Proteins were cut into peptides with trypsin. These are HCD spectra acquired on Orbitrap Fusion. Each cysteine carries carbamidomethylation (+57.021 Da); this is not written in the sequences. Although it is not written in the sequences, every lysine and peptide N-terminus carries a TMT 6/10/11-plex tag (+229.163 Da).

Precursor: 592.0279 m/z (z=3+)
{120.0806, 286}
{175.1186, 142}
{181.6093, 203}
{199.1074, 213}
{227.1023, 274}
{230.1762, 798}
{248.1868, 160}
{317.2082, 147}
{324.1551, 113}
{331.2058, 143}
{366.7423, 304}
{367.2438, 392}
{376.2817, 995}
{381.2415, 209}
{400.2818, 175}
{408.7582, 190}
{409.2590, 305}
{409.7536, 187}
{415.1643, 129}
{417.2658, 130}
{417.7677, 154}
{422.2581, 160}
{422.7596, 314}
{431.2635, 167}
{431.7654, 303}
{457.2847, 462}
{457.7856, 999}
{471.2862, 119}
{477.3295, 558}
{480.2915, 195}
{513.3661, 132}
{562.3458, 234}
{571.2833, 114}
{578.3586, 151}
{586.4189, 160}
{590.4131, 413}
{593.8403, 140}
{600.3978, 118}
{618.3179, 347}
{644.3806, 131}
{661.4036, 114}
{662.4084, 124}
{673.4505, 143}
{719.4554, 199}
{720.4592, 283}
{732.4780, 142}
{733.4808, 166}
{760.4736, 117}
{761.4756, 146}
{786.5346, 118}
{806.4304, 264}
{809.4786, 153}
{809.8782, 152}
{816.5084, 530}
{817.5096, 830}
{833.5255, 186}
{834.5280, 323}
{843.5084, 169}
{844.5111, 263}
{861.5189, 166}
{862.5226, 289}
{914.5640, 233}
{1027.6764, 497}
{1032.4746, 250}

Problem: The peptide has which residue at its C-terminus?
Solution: Residue: lysine (K).

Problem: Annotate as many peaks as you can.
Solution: immonium F 120.0806, internal PPE 324.1551, b4++ 331.2058, y1 376.2817, y5++ 408.7582, b6-H2O++ 422.2581, b6++ 431.2635, y6++ 457.2847, y2 477.3295, y3 590.4131, b4-NH3 644.3806, b4 661.4036, y4 719.4554, a5 732.4780, b5 760.4736, y5 816.5084, a6 833.5255, b6-H2O 843.5084, b6 861.5189

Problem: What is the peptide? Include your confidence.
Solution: RGFAVTPPELTK
Assignment confidence: confident